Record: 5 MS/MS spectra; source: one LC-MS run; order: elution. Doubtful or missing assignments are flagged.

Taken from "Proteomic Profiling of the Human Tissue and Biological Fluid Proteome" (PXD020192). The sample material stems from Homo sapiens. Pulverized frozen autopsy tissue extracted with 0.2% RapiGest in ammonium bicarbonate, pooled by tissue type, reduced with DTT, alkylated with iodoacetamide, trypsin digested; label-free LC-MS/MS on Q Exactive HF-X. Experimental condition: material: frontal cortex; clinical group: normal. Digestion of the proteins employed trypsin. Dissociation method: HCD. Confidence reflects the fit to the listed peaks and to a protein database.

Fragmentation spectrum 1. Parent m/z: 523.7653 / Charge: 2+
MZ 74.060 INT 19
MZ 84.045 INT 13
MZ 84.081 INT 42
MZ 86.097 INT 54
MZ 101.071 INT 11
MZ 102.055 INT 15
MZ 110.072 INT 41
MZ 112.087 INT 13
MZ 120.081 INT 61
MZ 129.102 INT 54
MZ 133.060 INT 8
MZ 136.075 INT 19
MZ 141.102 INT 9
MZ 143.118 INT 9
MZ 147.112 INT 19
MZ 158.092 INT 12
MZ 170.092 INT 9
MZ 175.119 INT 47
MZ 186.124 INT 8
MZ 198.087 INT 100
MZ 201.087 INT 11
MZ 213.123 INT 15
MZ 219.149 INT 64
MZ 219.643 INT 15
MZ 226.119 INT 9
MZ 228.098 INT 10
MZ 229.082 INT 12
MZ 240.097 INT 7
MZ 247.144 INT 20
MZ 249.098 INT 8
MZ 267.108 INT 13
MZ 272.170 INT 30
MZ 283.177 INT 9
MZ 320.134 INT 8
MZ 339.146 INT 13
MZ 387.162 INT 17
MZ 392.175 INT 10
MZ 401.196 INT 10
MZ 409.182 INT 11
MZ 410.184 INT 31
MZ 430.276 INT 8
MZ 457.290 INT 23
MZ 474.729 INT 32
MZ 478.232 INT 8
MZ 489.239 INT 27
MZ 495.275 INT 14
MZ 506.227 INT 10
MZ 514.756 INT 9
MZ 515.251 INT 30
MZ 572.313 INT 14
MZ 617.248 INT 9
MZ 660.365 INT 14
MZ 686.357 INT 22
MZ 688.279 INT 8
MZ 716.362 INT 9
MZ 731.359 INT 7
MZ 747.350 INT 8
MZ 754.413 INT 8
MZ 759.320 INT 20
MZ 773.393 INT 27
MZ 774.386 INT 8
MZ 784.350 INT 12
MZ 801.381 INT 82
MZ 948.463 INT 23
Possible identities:
1) RDDTEAAIR [0.60]
Ions assigned:
MZ 74.060 INT 19 = imm T
MZ 84.045 INT 13 = imm E-H2O
MZ 84.081 INT 42 = unknown
MZ 86.097 INT 54 = imm L/I
MZ 101.071 INT 11 = unknown
MZ 102.055 INT 15 = imm E
MZ 110.072 INT 41 = unknown
MZ 112.087 INT 13 = imm R-NH3
MZ 120.081 INT 61 = unknown
MZ 129.102 INT 54 = unknown
MZ 133.060 INT 8 = unknown
MZ 136.075 INT 19 = unknown
MZ 141.102 INT 9 = unknown
MZ 143.118 INT 9 = unknown
MZ 147.112 INT 19 = unknown
MZ 158.092 INT 12 = y1-NH3
MZ 170.092 INT 9 = unknown
MZ 175.119 INT 47 = y1
MZ 186.124 INT 8 = unknown
MZ 198.087 INT 100 = unknown
MZ 201.087 INT 11 = unknown
MZ 213.123 INT 15 = unknown
MZ 219.149 INT 64 = unknown
MZ 219.643 INT 15 = unknown
MZ 226.119 INT 9 = unknown
MZ 228.098 INT 10 = unknown
MZ 229.082 INT 12 = unknown
MZ 240.097 INT 7 = unknown
MZ 247.144 INT 20 = unknown
MZ 249.098 INT 8 = unknown
MZ 267.108 INT 13 = unknown
MZ 272.170 INT 30 = unknown
MZ 283.177 INT 9 = unknown
MZ 320.134 INT 8 = unknown
MZ 339.146 INT 13 = unknown
MZ 387.162 INT 17 = b3
MZ 392.175 INT 10 = unknown
MZ 401.196 INT 10 = unknown
MZ 409.182 INT 11 = unknown
MZ 410.184 INT 31 = unknown
MZ 430.276 INT 8 = y4
MZ 457.290 INT 23 = unknown
MZ 474.729 INT 32 = unknown
MZ 478.232 INT 8 = unknown
MZ 489.239 INT 27 = unknown
MZ 495.275 INT 14 = unknown
MZ 506.227 INT 10 = unknown
MZ 514.756 INT 9 = precursor-H2O 2+
MZ 515.251 INT 30 = precursor-NH3 2+
MZ 572.313 INT 14 = unknown
MZ 617.248 INT 9 = b5
MZ 660.365 INT 14 = y6
MZ 686.357 INT 22 = unknown
MZ 688.279 INT 8 = b6
MZ 716.362 INT 9 = unknown
MZ 731.359 INT 7 = unknown
MZ 747.350 INT 8 = unknown
MZ 754.413 INT 8 = unknown
MZ 759.320 INT 20 = b7
MZ 773.393 INT 27 = unknown
MZ 774.386 INT 8 = unknown
MZ 784.350 INT 12 = unknown
MZ 801.381 INT 82 = unknown
MZ 948.463 INT 23 = unknown

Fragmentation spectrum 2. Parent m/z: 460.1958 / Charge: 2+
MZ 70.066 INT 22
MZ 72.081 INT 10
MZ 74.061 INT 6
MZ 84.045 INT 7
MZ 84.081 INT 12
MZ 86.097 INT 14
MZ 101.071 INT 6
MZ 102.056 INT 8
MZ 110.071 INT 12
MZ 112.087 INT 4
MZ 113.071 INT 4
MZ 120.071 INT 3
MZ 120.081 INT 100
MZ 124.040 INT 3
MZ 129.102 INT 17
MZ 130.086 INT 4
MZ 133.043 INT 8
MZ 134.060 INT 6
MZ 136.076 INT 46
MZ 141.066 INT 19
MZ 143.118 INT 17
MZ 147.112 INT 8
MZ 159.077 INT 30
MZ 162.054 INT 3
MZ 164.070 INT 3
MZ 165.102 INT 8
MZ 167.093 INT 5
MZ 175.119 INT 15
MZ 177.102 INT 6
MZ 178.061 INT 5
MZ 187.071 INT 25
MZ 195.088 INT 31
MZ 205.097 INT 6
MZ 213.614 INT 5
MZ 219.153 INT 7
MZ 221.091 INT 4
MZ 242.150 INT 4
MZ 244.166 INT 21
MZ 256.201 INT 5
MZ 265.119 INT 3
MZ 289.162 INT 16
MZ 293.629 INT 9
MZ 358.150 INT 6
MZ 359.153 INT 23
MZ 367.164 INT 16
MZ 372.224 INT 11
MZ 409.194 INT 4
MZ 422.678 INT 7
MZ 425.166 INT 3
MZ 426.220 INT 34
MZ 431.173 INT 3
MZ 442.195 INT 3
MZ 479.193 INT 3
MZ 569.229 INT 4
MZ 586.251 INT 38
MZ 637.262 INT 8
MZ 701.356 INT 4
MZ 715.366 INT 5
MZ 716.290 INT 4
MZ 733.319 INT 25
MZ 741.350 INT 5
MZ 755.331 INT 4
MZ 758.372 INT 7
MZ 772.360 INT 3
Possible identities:
1) GEFC[Carbamidomethyl]HNR [0.98]
Mods: carbamidomethylation on C4 | Share of listed intensity explained: 47%
Ions assigned:
MZ 70.066 INT 22 = unknown
MZ 72.081 INT 10 = unknown
MZ 74.061 INT 6 = unknown
MZ 84.045 INT 7 = imm E-H2O
MZ 84.081 INT 12 = unknown
MZ 86.097 INT 14 = unknown
MZ 101.071 INT 6 = unknown
MZ 102.056 INT 8 = imm E
MZ 110.071 INT 12 = imm H
MZ 112.087 INT 4 = imm R-NH3
MZ 113.071 INT 4 = unknown
MZ 120.071 INT 3 = unknown
MZ 120.081 INT 100 = imm F
MZ 124.040 INT 3 = unknown
MZ 129.102 INT 17 = unknown
MZ 130.086 INT 4 = unknown
MZ 133.043 INT 8 = imm C(cam)
MZ 134.060 INT 6 = unknown
MZ 136.076 INT 46 = unknown
MZ 141.066 INT 19 = unknown
MZ 143.118 INT 17 = unknown
MZ 147.112 INT 8 = unknown
MZ 159.077 INT 30 = a2
MZ 162.054 INT 3 = unknown
MZ 164.070 INT 3 = unknown
MZ 165.102 INT 8 = unknown
MZ 167.093 INT 5 = unknown
MZ 175.119 INT 15 = y1
MZ 177.102 INT 6 = unknown
MZ 178.061 INT 5 = unknown
MZ 187.071 INT 25 = b2
MZ 195.088 INT 31 = unknown
MZ 205.097 INT 6 = unknown
MZ 213.614 INT 5 = unknown
MZ 219.153 INT 7 = unknown
MZ 221.091 INT 4 = unknown
MZ 242.150 INT 4 = unknown
MZ 244.166 INT 21 = unknown
MZ 256.201 INT 5 = unknown
MZ 265.119 INT 3 = unknown
MZ 289.162 INT 16 = y2
MZ 293.629 INT 9 = y4 2+
MZ 358.150 INT 6 = unknown
MZ 359.153 INT 23 = unknown
MZ 367.164 INT 16 = y5 2+
MZ 372.224 INT 11 = unknown
MZ 409.194 INT 4 = y3-NH3
MZ 422.678 INT 7 = y6-H2O 2+
MZ 425.166 INT 3 = unknown
MZ 426.220 INT 34 = y3
MZ 431.173 INT 3 = unknown
MZ 442.195 INT 3 = unknown
MZ 479.193 INT 3 = unknown
MZ 569.229 INT 4 = y4-NH3
MZ 586.251 INT 38 = y4
MZ 637.262 INT 8 = unknown
MZ 701.356 INT 4 = unknown
MZ 715.366 INT 5 = unknown
MZ 716.290 INT 4 = y5-NH3
MZ 733.319 INT 25 = y5
MZ 741.350 INT 5 = unknown
MZ 755.331 INT 4 = unknown
MZ 758.372 INT 7 = unknown
MZ 772.360 INT 3 = unknown

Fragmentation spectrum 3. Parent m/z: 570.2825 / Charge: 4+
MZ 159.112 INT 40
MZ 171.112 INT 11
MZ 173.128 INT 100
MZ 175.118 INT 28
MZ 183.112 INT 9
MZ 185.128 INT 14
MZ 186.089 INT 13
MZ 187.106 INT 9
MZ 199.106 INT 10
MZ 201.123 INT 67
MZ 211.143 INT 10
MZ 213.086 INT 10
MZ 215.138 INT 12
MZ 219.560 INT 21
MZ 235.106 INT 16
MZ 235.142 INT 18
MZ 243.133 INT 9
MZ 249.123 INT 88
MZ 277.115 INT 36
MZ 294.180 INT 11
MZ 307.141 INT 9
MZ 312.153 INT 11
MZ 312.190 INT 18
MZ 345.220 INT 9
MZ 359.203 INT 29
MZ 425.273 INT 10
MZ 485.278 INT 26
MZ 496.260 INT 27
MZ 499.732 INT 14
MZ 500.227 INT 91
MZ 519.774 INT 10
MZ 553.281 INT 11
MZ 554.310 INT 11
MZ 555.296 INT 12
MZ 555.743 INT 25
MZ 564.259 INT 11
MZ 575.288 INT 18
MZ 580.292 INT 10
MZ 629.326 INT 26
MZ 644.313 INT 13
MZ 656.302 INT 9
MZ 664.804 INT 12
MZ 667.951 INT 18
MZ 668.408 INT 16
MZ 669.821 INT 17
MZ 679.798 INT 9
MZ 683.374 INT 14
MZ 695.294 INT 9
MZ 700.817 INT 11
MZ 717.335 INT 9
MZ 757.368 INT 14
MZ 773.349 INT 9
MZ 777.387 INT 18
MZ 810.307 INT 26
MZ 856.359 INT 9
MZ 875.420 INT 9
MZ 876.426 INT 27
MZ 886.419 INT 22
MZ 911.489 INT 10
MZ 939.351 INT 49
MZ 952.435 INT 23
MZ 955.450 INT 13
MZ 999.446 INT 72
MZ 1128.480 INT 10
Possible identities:
1) TPIIEEEQNN[Deamidated]AANTQKHPSR [0.55]
2) TPIIEEEQN[Deamidated]NAANTQKHPSR [0.40]
The site of the modification is ambiguous.
Ions assigned (top candidate):
MZ 159.112 INT 40 = unknown
MZ 171.112 INT 11 = a2
MZ 173.128 INT 100 = unknown
MZ 175.118 INT 28 = y1
MZ 183.112 INT 9 = unknown
MZ 185.128 INT 14 = unknown
MZ 186.089 INT 13 = unknown
MZ 187.106 INT 9 = unknown
MZ 199.106 INT 10 = b2
MZ 201.123 INT 67 = unknown
MZ 211.143 INT 10 = unknown
MZ 213.086 INT 10 = unknown
MZ 215.138 INT 12 = unknown
MZ 219.560 INT 21 = unknown
MZ 235.106 INT 16 = unknown
MZ 235.142 INT 18 = unknown
MZ 243.133 INT 9 = unknown
MZ 249.123 INT 88 = unknown
MZ 277.115 INT 36 = unknown
MZ 294.180 INT 11 = b3-H2O
MZ 307.141 INT 9 = unknown
MZ 312.153 INT 11 = unknown
MZ 312.190 INT 18 = b3
MZ 345.220 INT 9 = unknown
MZ 359.203 INT 29 = y3
MZ 425.273 INT 10 = b4
MZ 485.278 INT 26 = unknown
MZ 496.260 INT 27 = y4
MZ 499.732 INT 14 = unknown
MZ 500.227 INT 91 = unknown
MZ 519.774 INT 10 = y9 2+
MZ 553.281 INT 11 = unknown
MZ 554.310 INT 11 = b5
MZ 555.296 INT 12 = y10 2+
MZ 555.743 INT 25 = unknown
MZ 564.259 INT 11 = unknown
MZ 575.288 INT 18 = unknown
MZ 580.292 INT 10 = unknown
MZ 629.326 INT 26 = unknown
MZ 644.313 INT 13 = unknown
MZ 656.302 INT 9 = y17 3+
MZ 664.804 INT 12 = unknown
MZ 667.951 INT 18 = unknown
MZ 668.408 INT 16 = unknown
MZ 669.821 INT 17 = y12 2+
MZ 679.798 INT 9 = unknown
MZ 683.374 INT 14 = b6
MZ 695.294 INT 9 = unknown
MZ 700.817 INT 11 = unknown
MZ 717.335 INT 9 = unknown
MZ 757.368 INT 14 = unknown
MZ 773.349 INT 9 = unknown
MZ 777.387 INT 18 = unknown
MZ 810.307 INT 26 = unknown
MZ 856.359 INT 9 = unknown
MZ 875.420 INT 9 = unknown
MZ 876.426 INT 27 = unknown
MZ 886.419 INT 22 = unknown
MZ 911.489 INT 10 = unknown
MZ 939.351 INT 49 = unknown
MZ 952.435 INT 23 = unknown
MZ 955.450 INT 13 = unknown
MZ 999.446 INT 72 = unknown
MZ 1128.480 INT 10 = unknown

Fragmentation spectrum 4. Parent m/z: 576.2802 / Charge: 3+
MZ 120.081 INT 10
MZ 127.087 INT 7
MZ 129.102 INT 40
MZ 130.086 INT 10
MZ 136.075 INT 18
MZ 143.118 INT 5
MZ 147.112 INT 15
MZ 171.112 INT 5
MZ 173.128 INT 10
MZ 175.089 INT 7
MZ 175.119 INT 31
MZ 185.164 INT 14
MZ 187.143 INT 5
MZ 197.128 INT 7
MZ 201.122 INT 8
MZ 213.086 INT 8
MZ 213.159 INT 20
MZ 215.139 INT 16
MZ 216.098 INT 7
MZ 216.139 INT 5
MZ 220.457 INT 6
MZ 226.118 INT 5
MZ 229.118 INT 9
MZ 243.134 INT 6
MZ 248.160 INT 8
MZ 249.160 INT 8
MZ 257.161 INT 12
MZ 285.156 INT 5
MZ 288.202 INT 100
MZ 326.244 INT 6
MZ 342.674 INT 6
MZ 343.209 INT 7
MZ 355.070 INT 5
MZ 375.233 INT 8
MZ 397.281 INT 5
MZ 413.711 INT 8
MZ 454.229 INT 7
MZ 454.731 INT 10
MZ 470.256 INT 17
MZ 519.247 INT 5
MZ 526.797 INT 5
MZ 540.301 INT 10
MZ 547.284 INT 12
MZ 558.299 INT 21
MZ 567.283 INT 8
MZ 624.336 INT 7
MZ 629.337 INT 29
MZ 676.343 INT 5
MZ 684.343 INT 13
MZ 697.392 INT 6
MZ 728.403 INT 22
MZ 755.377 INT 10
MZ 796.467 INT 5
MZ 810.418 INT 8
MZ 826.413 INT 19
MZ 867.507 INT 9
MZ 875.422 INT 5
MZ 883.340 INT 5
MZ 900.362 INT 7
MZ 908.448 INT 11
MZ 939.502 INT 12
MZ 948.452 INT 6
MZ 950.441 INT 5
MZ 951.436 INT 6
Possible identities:
1) [Carbamidomethyl]-AWGNNQDGVVASQPAR [0.35]
Ions assigned:
MZ 120.081 INT 10 = unknown
MZ 127.087 INT 7 = unknown
MZ 129.102 INT 40 = unknown
MZ 130.086 INT 10 = unknown
MZ 136.075 INT 18 = unknown
MZ 143.118 INT 5 = unknown
MZ 147.112 INT 15 = unknown
MZ 171.112 INT 5 = unknown
MZ 173.128 INT 10 = unknown
MZ 175.089 INT 7 = unknown
MZ 175.119 INT 31 = y1
MZ 185.164 INT 14 = unknown
MZ 187.143 INT 5 = unknown
MZ 197.128 INT 7 = unknown
MZ 201.122 INT 8 = unknown
MZ 213.086 INT 8 = unknown
MZ 213.159 INT 20 = unknown
MZ 215.139 INT 16 = unknown
MZ 216.098 INT 7 = unknown
MZ 216.139 INT 5 = unknown
MZ 220.457 INT 6 = unknown
MZ 226.118 INT 5 = unknown
MZ 229.118 INT 9 = unknown
MZ 243.134 INT 6 = unknown
MZ 248.160 INT 8 = unknown
MZ 249.160 INT 8 = unknown
MZ 257.161 INT 12 = unknown
MZ 285.156 INT 5 = unknown
MZ 288.202 INT 100 = unknown
MZ 326.244 INT 6 = unknown
MZ 342.674 INT 6 = unknown
MZ 343.209 INT 7 = y3
MZ 355.070 INT 5 = unknown
MZ 375.233 INT 8 = unknown
MZ 397.281 INT 5 = unknown
MZ 413.711 INT 8 = unknown
MZ 454.229 INT 7 = unknown
MZ 454.731 INT 10 = unknown
MZ 470.256 INT 17 = unknown
MZ 519.247 INT 5 = unknown
MZ 526.797 INT 5 = unknown
MZ 540.301 INT 10 = unknown
MZ 547.284 INT 12 = unknown
MZ 558.299 INT 21 = y5
MZ 567.283 INT 8 = unknown
MZ 624.336 INT 7 = unknown
MZ 629.337 INT 29 = y6
MZ 676.343 INT 5 = unknown
MZ 684.343 INT 13 = unknown
MZ 697.392 INT 6 = unknown
MZ 728.403 INT 22 = y7
MZ 755.377 INT 10 = unknown
MZ 796.467 INT 5 = unknown
MZ 810.418 INT 8 = unknown
MZ 826.413 INT 19 = unknown
MZ 867.507 INT 9 = unknown
MZ 875.422 INT 5 = unknown
MZ 883.340 INT 5 = b8-NH3
MZ 900.362 INT 7 = b8
MZ 908.448 INT 11 = unknown
MZ 939.502 INT 12 = unknown
MZ 948.452 INT 6 = unknown
MZ 950.441 INT 5 = unknown
MZ 951.436 INT 6 = unknown

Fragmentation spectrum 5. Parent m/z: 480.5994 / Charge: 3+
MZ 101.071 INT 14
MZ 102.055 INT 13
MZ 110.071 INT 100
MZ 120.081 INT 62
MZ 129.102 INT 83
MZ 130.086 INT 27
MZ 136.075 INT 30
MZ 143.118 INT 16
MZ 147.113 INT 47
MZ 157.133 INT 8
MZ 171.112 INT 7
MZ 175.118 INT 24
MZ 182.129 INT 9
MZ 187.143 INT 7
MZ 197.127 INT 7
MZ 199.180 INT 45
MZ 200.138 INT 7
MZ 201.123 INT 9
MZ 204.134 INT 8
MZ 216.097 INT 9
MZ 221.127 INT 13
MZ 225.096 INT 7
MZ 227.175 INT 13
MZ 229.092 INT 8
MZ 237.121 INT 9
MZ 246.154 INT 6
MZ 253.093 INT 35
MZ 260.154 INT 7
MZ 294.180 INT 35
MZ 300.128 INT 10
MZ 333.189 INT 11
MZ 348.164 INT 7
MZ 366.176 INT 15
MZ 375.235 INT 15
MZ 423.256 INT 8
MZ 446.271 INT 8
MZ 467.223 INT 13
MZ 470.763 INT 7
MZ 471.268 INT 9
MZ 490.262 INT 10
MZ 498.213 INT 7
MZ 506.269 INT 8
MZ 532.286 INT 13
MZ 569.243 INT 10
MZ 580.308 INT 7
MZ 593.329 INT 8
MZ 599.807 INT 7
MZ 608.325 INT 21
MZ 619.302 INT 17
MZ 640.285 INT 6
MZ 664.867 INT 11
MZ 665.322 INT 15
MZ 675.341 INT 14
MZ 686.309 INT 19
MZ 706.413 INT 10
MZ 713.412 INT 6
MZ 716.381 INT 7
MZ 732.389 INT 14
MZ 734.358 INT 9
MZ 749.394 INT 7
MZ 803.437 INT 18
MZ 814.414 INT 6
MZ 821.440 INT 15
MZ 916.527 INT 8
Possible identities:
1) HSEIIKLEN[Deamidated]SIR [0.95]
Mods: deamidation on N9 | Share of listed intensity explained: 22%
Ions assigned:
MZ 101.071 INT 14 = unknown
MZ 102.055 INT 13 = imm E
MZ 110.071 INT 100 = imm H
MZ 120.081 INT 62 = unknown
MZ 129.102 INT 83 = unknown
MZ 130.086 INT 27 = unknown
MZ 136.075 INT 30 = unknown
MZ 143.118 INT 16 = unknown
MZ 147.113 INT 47 = unknown
MZ 157.133 INT 8 = unknown
MZ 171.112 INT 7 = unknown
MZ 175.118 INT 24 = y1
MZ 182.129 INT 9 = unknown
MZ 187.143 INT 7 = unknown
MZ 197.127 INT 7 = unknown
MZ 199.180 INT 45 = unknown
MZ 200.138 INT 7 = unknown
MZ 201.123 INT 9 = unknown
MZ 204.134 INT 8 = unknown
MZ 216.097 INT 9 = unknown
MZ 221.127 INT 13 = unknown
MZ 225.096 INT 7 = b2
MZ 227.175 INT 13 = unknown
MZ 229.092 INT 8 = unknown
MZ 237.121 INT 9 = y4-NH3 2+
MZ 246.154 INT 6 = unknown
MZ 253.093 INT 35 = unknown
MZ 260.154 INT 7 = unknown
MZ 294.180 INT 35 = unknown
MZ 300.128 INT 10 = unknown
MZ 333.189 INT 11 = unknown
MZ 348.164 INT 7 = unknown
MZ 366.176 INT 15 = unknown
MZ 375.235 INT 15 = y3
MZ 423.256 INT 8 = unknown
MZ 446.271 INT 8 = unknown
MZ 467.223 INT 13 = b4
MZ 470.763 INT 7 = unknown
MZ 471.268 INT 9 = unknown
MZ 490.262 INT 10 = y4
MZ 498.213 INT 7 = unknown
MZ 506.269 INT 8 = unknown
MZ 532.286 INT 13 = unknown
MZ 569.243 INT 10 = unknown
MZ 580.308 INT 7 = b5
MZ 593.329 INT 8 = unknown
MZ 599.807 INT 7 = unknown
MZ 608.325 INT 21 = unknown
MZ 619.302 INT 17 = y5
MZ 640.285 INT 6 = unknown
MZ 664.867 INT 11 = unknown
MZ 665.322 INT 15 = unknown
MZ 675.341 INT 14 = unknown
MZ 686.309 INT 19 = unknown
MZ 706.413 INT 10 = unknown
MZ 713.412 INT 6 = unknown
MZ 716.381 INT 7 = unknown
MZ 732.389 INT 14 = y6
MZ 734.358 INT 9 = unknown
MZ 749.394 INT 7 = unknown
MZ 803.437 INT 18 = unknown
MZ 814.414 INT 6 = unknown
MZ 821.440 INT 15 = unknown
MZ 916.527 INT 8 = unknown